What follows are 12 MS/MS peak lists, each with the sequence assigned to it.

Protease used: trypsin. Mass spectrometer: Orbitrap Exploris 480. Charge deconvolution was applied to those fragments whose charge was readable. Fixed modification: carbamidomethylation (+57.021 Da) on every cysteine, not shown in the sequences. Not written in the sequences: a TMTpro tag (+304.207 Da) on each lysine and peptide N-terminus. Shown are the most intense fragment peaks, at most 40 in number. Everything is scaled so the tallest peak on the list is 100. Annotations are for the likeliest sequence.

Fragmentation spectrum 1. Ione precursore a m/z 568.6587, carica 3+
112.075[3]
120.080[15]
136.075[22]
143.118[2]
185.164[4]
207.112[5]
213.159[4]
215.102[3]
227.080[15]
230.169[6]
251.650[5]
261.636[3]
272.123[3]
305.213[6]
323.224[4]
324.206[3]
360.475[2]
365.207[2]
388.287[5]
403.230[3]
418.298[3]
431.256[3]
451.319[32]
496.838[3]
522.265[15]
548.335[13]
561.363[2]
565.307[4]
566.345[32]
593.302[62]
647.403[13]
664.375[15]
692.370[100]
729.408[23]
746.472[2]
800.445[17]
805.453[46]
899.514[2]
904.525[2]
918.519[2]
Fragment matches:
* 136.08 = immonium Y
* 185.16 = int VL-CO
* 213.16 = int VL
* 305.21 = intact tag
* 365.21 = y3^2
* 451.32 = y1
* 522.27 = b2
* 548.34 = y2-H2O
* 565.31 = a3
* 566.35 = y2
* 593.30 = b3
* 664.38 = a4
* 692.37 = b4
* 729.41 = y3
* 800.45 = y4
* 805.45 = b5
* 899.51 = y5
* 904.53 = b6
Putative IDs:
- GCAVLVAYDK (prob. 0.99)
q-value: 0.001

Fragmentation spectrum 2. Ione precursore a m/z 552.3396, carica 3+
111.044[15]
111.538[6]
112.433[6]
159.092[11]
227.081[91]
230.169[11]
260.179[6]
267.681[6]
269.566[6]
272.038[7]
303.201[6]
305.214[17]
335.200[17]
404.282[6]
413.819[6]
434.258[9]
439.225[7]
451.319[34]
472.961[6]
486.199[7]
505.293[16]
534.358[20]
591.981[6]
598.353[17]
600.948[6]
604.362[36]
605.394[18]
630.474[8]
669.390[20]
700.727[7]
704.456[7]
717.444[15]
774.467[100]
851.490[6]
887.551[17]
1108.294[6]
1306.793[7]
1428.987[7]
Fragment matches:
* 303.20 = y3-CH4SO^2
* 305.21 = intact tag
* 335.20 = y3^2
* 434.26 = b1
* 451.32 = y1
* 505.29 = b2
* 534.36 = y2-CH4SO
* 598.35 = y2
* 604.36 = b3
* 605.39 = y3-CH4SO
* 669.39 = y3
* 717.44 = b4
* 774.47 = b5
* 887.55 = b6
Putative IDs:
- EAVLGLVAM(ox)K (prob. 0.99)
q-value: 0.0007

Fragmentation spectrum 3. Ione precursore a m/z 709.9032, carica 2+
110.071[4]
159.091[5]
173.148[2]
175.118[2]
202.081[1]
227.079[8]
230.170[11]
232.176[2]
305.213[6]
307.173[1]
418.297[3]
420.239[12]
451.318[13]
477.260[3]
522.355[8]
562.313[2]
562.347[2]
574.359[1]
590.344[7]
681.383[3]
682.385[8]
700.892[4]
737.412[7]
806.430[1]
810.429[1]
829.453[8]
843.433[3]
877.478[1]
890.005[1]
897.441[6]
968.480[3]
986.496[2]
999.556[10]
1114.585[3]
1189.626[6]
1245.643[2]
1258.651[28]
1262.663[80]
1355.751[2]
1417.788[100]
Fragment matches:
* 305.21 = intact tag
* 420.24 = b1
* 451.32 = y1
* 477.26 = b2
* 522.36 = y2
* 562.35 = a3
* 590.34 = b3
* 682.39 = y3
* 700.89 = prec-H2O^2
* 737.41 = b4
* 829.45 = y4
* 897.44 = b5
* 968.48 = b6
* 999.56 = y6
Putative IDs:
- DGLFCAK (prob. 0.99)
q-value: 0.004

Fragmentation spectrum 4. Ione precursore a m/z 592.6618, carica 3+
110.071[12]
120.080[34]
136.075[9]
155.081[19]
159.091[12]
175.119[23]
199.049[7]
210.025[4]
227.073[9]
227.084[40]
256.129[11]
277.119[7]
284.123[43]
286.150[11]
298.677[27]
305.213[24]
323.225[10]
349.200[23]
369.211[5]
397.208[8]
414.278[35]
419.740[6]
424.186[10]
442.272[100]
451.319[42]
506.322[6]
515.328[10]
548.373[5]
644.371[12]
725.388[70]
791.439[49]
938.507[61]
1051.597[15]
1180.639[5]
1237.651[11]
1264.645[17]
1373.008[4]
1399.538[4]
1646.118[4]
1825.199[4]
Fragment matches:
* 110.07 = immonium H
* 120.08 = immonium F
* 155.08 = int PG
* 175.12 = y1
* 277.12 = int FE
* 284.12 = int PGE
* 286.15 = y2-NH3
* 298.68 = b3^2
* 305.21 = intact tag
* 397.21 = int PGEI
* 414.28 = a1
* 419.74 = b5^2
* 424.19 = int FFE
* 442.27 = b1
* 515.33 = y4
* 644.37 = y5
* 725.39 = b4
* 791.44 = y6
* 938.51 = y7
* 1051.60 = y8
* 1180.64 = y9
* 1237.65 = y10
Putative IDs:
- HPGEIFFEIVQR (prob. 0.99)
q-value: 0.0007

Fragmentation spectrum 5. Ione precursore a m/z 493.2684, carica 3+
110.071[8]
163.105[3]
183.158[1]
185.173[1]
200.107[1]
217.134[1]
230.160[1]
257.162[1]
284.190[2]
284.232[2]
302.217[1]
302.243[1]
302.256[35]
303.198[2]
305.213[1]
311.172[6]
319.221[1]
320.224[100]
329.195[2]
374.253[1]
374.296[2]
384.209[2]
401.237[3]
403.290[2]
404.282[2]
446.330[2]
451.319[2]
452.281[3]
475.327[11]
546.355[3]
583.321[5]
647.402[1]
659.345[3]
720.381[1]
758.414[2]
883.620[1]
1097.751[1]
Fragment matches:
* 110.07 = immonium H
* 305.21 = intact tag
* 452.28 = b1
* 583.32 = b2
* 659.35 = y5
* 720.38 = b3
* 758.41 = y6
Putative IDs:
- FMHVQELNR (prob. 0.90)
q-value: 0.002

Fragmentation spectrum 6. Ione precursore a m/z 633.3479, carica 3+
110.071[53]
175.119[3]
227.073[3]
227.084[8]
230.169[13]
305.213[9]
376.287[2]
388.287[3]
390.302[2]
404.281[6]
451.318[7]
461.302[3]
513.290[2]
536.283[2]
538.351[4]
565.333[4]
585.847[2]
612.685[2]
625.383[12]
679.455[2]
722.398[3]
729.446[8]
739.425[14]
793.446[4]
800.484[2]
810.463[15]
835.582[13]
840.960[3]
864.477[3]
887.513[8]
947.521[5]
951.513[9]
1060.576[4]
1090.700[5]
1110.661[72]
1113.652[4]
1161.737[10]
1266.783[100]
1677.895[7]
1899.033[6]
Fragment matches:
* 110.07 = immonium H
* 305.21 = intact tag
* 390.30 = a1
* 451.32 = y1
* 538.35 = y2
* 565.33 = b2
* 625.38 = y3
* 722.40 = y4-NH3
* 729.45 = b4-CH4SO
* 739.43 = y4
* 793.45 = b4
* 800.48 = b5-CH4SO
* 810.46 = y5
* 864.48 = b5
* 887.51 = b6-CH4SO
* 947.52 = y6
* 951.51 = b6
Putative IDs:
- LM(ox)IDASHANSSK (prob. 0.99)
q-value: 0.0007

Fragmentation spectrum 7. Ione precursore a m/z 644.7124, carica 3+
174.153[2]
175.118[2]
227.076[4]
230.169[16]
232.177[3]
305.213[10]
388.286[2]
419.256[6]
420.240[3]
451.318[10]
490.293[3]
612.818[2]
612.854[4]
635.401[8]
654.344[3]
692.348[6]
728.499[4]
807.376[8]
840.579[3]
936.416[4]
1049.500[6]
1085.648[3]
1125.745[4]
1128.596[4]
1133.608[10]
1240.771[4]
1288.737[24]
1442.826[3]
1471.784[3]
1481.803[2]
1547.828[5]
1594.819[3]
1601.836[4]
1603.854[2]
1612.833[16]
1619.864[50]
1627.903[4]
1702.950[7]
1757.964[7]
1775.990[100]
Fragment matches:
* 305.21 = intact tag
* 419.26 = b1
* 451.32 = y1
* 490.29 = b2
* 692.35 = b4
* 807.38 = b5
* 936.42 = b6
* 1049.50 = b7
* 1125.75 = y4
* 1240.77 = y5
* 1442.83 = y7
* 1481.80 = b8
Putative IDs:
- NASDDEIKK (prob. 0.99)
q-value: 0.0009

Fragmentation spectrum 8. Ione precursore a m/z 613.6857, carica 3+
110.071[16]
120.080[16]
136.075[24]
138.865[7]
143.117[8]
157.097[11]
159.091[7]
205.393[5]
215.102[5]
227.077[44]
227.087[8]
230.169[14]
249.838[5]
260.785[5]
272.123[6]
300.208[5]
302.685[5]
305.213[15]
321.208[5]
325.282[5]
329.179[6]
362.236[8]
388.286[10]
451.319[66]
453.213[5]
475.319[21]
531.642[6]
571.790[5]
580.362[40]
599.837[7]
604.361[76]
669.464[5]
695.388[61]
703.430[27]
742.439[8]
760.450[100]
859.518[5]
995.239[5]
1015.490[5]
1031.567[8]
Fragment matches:
* 157.10 = int VG
* 215.10 = int VD
* 272.12 = int GVD
* 305.21 = intact tag
* 362.24 = b1
* 451.32 = y1
* 475.32 = b2
* 580.36 = y2
* 604.36 = b3
* 695.39 = y3
* 703.43 = b4
* 742.44 = b5-H2O
* 760.45 = b5
* 859.52 = b6
* 1031.57 = b8
Putative IDs:
- GLEVGVDGLDEK (prob. 0.99)
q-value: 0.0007

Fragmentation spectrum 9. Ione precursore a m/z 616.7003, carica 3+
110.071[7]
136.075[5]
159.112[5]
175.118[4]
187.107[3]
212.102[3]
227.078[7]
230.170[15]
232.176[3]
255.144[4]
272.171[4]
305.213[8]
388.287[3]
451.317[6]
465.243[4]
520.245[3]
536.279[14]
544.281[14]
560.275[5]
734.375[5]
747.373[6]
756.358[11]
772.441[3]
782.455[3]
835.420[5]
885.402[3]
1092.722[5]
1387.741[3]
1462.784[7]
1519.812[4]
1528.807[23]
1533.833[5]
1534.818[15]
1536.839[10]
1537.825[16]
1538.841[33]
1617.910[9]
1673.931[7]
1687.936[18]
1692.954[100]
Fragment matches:
* 175.12 = y1
* 255.14 = y2-NH3
* 272.17 = y2
* 305.21 = intact tag
* 544.28 = y5
* 756.36 = y7
* 885.40 = y8
* 1092.72 = b4
Putative IDs:
- KLIEPDASNPR (prob. 0.90)
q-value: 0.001

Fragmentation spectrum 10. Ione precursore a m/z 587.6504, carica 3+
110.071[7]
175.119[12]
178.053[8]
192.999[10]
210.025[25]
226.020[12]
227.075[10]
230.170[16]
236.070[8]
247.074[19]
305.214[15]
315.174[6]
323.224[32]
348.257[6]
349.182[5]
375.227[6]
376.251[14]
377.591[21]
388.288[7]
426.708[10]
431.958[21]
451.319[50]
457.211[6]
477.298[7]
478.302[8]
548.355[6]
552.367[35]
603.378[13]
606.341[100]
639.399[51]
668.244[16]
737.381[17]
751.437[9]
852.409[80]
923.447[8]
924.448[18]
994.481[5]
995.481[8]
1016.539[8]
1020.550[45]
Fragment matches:
* 247.07 = int MD
* 305.21 = intact tag
* 348.26 = a1
* 375.23 = y4-H2O^2
* 376.25 = b1
* 451.32 = y1
* 477.30 = b2
* 552.37 = y2
* 606.34 = b3
* 639.40 = y3
* 737.38 = b4
* 852.41 = b5
* 923.45 = b6
* 994.48 = b7
Putative IDs:
- ATEMDAAQSTK (prob. 0.99)
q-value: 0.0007

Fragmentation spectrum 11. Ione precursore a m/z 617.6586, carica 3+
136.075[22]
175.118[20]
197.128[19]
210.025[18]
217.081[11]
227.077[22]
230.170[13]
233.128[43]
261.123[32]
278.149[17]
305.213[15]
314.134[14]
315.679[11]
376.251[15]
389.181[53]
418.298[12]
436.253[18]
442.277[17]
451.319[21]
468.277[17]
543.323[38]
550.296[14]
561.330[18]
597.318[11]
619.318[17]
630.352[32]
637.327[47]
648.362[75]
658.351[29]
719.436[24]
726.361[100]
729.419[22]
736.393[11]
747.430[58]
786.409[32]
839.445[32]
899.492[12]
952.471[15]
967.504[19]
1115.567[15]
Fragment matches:
* 175.12 = y1
* 305.21 = intact tag
* 314.13 = int DTP
* 436.25 = b1
* 442.28 = y4
* 543.32 = y5
* 550.30 = b2
* 619.32 = b3-H2O
* 637.33 = b3
* 658.35 = y6
* 736.39 = b4
* 786.41 = y7
* 899.49 = y8
* 952.47 = b6
* 1115.57 = y10
Putative IDs:
- MNSVSELQDTPAVR (prob. 0.99)
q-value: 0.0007

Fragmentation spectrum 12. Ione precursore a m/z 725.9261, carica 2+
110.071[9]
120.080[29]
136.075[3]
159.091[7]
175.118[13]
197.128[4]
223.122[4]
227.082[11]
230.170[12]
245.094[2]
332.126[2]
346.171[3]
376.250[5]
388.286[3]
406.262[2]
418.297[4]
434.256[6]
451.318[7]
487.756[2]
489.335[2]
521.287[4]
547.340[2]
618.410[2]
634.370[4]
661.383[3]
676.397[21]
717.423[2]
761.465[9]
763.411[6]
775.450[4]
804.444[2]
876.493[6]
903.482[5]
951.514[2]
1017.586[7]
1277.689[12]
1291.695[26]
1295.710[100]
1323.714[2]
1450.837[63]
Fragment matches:
* 175.12 = y1
* 346.17 = y3-NH3
* 406.26 = a1
* 434.26 = b1
* 547.34 = b2
* 676.40 = y6
* 775.45 = b4
* 876.49 = b5
* 1017.59 = y9
* 1450.84 = prec
Putative IDs:
- ELLDTVISTR (prob. 0.98)
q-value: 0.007